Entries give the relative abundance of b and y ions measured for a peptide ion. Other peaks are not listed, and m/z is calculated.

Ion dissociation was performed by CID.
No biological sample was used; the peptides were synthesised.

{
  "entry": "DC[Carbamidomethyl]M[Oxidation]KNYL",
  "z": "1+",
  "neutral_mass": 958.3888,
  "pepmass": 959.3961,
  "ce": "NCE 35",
  "peaks": [[276.06, 5.0, "b2"], [423.10, 10.0, "b3"], [537.30, 9.0, "y4"], [551.20, 13.0, "b4"], [665.24, 31.0, "b5"], [684.34, 9.0, "y5"], [828.30, 100.0, "b6"], [844.37, 35.0, "y6"]]
}

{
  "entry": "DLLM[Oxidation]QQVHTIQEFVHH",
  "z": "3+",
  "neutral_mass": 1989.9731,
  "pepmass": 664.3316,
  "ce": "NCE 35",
  "peaks": [[229.12, 9.0, "b2"], [270.14, 2.0, "y4^2"], [293.14, 2.0, "y2"], [342.20, 6.0, "b3"], [392.20, 2.0, "y3"], [398.69, 2.0, "y6^2"], [455.23, 1.0, "y7^2"], [489.24, 7.0, "b4"], [491.24, 1.0, "b8^2"], [505.76, 3.0, "y8^2"], [539.27, 9.0, "y4"], [541.77, 8.0, "b9^2"], [574.29, 20.0, "y9^2"], [598.31, 5.0, "b10^2"], [617.30, 3.0, "b5"], [623.82, 19.0, "y10^2"], [668.32, 2.0, "y5"], [687.85, 8.0, "y11^2"], [726.86, 4.0, "b12^2"], [745.35, 4.0, "b6"], [751.88, 36.0, "y12^2"], [796.37, 16.0, "y6"], [800.40, 1.0, "b13^2"], [825.40, 100.0, "y13^2"], [844.42, 6.0, "b7"], [849.93, 7.0, "b14^2"], [881.94, 68.0, "y14^2"], [909.46, 3.0, "y7"], [918.46, 11.0, "b15^2"], [1010.51, 2.0, "y8"], [1082.53, 1.0, "b9"], [1195.61, 2.0, "b10"]]
}

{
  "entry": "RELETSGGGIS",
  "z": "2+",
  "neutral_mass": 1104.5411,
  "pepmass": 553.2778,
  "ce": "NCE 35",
  "peaks": [[219.13, 1.0, "y2"], [390.20, 1.0, "y5"], [399.24, 2.0, "b3"], [444.21, 12.0, "b9^2"], [477.23, 4.0, "y6"], [500.76, 100.0, "b10^2"], [528.28, 6.0, "b4"], [578.28, 3.0, "y7"], [629.33, 4.0, "b5"], [716.36, 3.0, "b6"], [773.38, 1.0, "b7"], [830.40, 2.0, "b8"], [887.42, 28.0, "b9"], [1000.51, 2.0, "b10"]]
}

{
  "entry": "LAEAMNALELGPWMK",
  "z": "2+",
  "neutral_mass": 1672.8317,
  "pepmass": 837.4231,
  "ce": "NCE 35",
  "peaks": [[278.15, 4.7, "y2"], [314.17, 6.2, "b3"], [385.21, 6.2, "b4"], [464.23, 3.1, "y3"], [487.26, 3.1, "y8^2"], [516.25, 7.8, "b5"], [522.78, 6.2, "y9^2"], [561.29, 75.0, "y4"], [579.80, 4.7, "y10^2"], [618.31, 100.0, "y5"], [630.29, 6.2, "b6"], [645.32, 6.2, "y11^2"], [680.84, 7.8, "y12^2"], [701.33, 35.9, "b7"], [731.39, 46.9, "y6"], [745.36, 12.5, "y13^2"], [780.88, 21.9, "y14^2"], [814.41, 28.1, "b8"], [860.43, 45.3, "y7"], [943.46, 23.4, "b9"], [973.52, 51.6, "y8"], [1044.55, 25.0, "y9"], [1056.54, 51.6, "b10"], [1113.56, 53.1, "b11"], [1158.60, 34.4, "y10"], [1210.61, 1.6, "b12"], [1289.64, 14.1, "y11"], [1360.68, 9.4, "y12"], [1396.69, 7.8, "b13"], [1527.73, 17.2, "b14"]]
}

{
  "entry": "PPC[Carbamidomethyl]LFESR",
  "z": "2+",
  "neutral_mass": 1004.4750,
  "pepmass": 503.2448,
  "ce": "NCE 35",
  "peaks": [[175.12, 3.0, "y1"], [195.11, 2.0, "b2"], [262.15, 60.0, "y2"], [269.63, 1.0, "y4^2"], [355.14, 6.0, "b3"], [391.19, 4.0, "y3"], [406.19, 7.0, "y6^2"], [454.72, 100.0, "y7^2"], [468.23, 5.0, "b4"], [538.26, 16.0, "y4"], [615.30, 3.0, "b5"], [651.35, 22.0, "y5"], [744.34, 60.0, "b6"], [811.38, 17.0, "y6"], [831.37, 2.0, "b7"], [908.43, 21.0, "y7"]]
}

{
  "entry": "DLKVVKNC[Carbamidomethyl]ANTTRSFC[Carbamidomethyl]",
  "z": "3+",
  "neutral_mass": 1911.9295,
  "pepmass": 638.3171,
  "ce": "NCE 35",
  "peaks": [[229.12, 1.0, "b2"], [326.12, 2.0, "y2"], [357.21, 3.0, "b3"], [456.28, 15.0, "b4"], [514.78, 3.0, "b9^2"], [555.35, 10.0, "b5"], [558.73, 2.0, "y9^2"], [569.25, 6.0, "y4"], [571.80, 3.0, "b10^2"], [615.75, 5.0, "y10^2"], [622.33, 4.0, "b11^2"], [670.30, 12.0, "y5"], [679.80, 18.0, "y11^2"], [683.45, 2.0, "b6"], [729.33, 59.0, "y12^2"], [750.90, 3.0, "b13^2"], [771.35, 21.0, "y6"], [778.87, 100.0, "y13^2"], [794.42, 3.0, "b14^2"], [797.49, 1.0, "b7"], [842.92, 29.0, "y14^2"], [867.95, 22.0, "b15^2"], [885.39, 19.0, "y7"], [956.43, 4.0, "y8"], [957.52, 3.0, "b8"], [1028.56, 1.0, "b9"], [1116.46, 3.0, "y9"], [1230.50, 3.0, "y10"]]
}

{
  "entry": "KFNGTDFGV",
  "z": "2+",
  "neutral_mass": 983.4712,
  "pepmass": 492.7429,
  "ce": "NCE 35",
  "peaks": [[175.11, 32.0, "y2"], [276.17, 12.0, "b2"], [322.18, 31.0, "y3"], [390.21, 25.0, "b3"], [405.69, 3.0, "b7^2"], [434.20, 26.0, "b8^2"], [437.20, 25.0, "y4"], [447.24, 10.0, "b4"], [538.25, 7.0, "y5"], [548.28, 33.0, "b5"], [595.27, 27.0, "y6"], [663.31, 42.0, "b6"], [709.32, 19.0, "y7"], [810.38, 100.0, "b7"], [867.40, 89.0, "b8"]]
}

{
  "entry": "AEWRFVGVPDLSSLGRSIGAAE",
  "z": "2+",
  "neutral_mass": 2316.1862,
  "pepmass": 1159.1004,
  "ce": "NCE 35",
  "peaks": [[460.24, 1.0, "y5"], [543.27, 11.0, "b4"], [580.82, 1.0, "y12^2"], [638.33, 1.0, "y13^2"], [686.86, 2.0, "y14^2"], [690.34, 5.0, "b5"], [703.37, 3.0, "y7"], [760.39, 6.0, "y8"], [789.40, 7.0, "b6"], [814.44, 2.0, "y17^2"], [846.43, 11.0, "b7"], [873.48, 6.0, "y9"], [885.97, 16.0, "b16^2"], [887.97, 1.0, "y18^2"], [929.48, 6.0, "b17^2"], [945.49, 32.0, "b8"], [960.51, 10.0, "y10"], [966.02, 3.0, "y19^2"], [986.03, 16.0, "b18^2"], [1014.54, 10.0, "b19^2"], [1042.55, 8.0, "b9"], [1047.54, 10.0, "y11"], [1050.06, 39.0, "b20^2"], [1059.06, 9.0, "y20^2"], [1085.57, 42.0, "b21^2"], [1123.58, 1.0, "y21^2"], [1157.57, 5.0, "b10"], [1160.63, 100.0, "y12"], [1270.66, 6.0, "b11"], [1275.65, 3.0, "y13"], [1357.69, 6.0, "b12"], [1372.71, 61.0, "y14"], [1444.72, 2.0, "b13"], [1471.78, 5.0, "y15"], [1528.80, 20.0, "y16"], [1557.81, 4.0, "b14"], [1614.83, 2.0, "b15"], [1627.86, 8.0, "y17"], [1774.93, 11.0, "y18"]]
}

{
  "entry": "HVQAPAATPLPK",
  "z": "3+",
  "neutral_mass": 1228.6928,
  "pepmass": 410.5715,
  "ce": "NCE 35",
  "peaks": [[147.11, 2.0, "y1"], [183.10, 2.0, "b3^2"], [218.62, 2.0, "b4^2"], [227.65, 12.0, "y4^2"], [237.13, 6.0, "b2"], [244.17, 8.0, "y2"], [267.15, 59.0, "b5^2"], [278.18, 10.0, "y5^2"], [302.66, 29.0, "b6^2"], [313.70, 8.0, "y6^2"], [338.18, 24.0, "b7^2"], [349.22, 2.0, "y7^2"], [357.25, 3.0, "y3"], [365.19, 14.0, "b3"], [388.71, 72.0, "b8^2"], [397.74, 80.0, "y8^2"], [433.26, 3.0, "y9^2"], [436.23, 100.0, "b4"], [437.23, 29.0, "b9^2"], [454.30, 39.0, "y4"], [493.77, 2.0, "b10^2"], [497.29, 2.0, "y10^2"], [533.28, 5.0, "b5"], [542.30, 6.0, "b11^2"], [555.35, 22.0, "y5"], [604.32, 25.0, "b6"], [626.39, 28.0, "y6"], [675.36, 12.0, "b7"], [697.42, 12.0, "y7"], [776.40, 8.0, "b8"], [794.48, 2.0, "y8"]]
}

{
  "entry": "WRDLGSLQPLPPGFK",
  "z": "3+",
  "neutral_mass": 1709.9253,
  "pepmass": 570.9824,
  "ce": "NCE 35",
  "peaks": [[273.16, 1.0, "y5^2"], [378.23, 43.0, "y7^2"], [414.72, 7.0, "b7^2"], [442.26, 7.0, "y8^2"], [478.75, 100.0, "b8^2"], [498.80, 1.0, "y9^2"], [527.28, 6.0, "b9^2"], [542.31, 2.0, "y10^2"], [545.31, 15.0, "y5"], [583.82, 5.0, "b10^2"], [628.32, 1.0, "b5"], [658.39, 3.0, "y6"], [715.35, 3.0, "b6"], [755.45, 73.0, "y7"], [828.44, 7.0, "b7"], [883.50, 2.0, "y8"], [956.49, 17.0, "b8"]]
}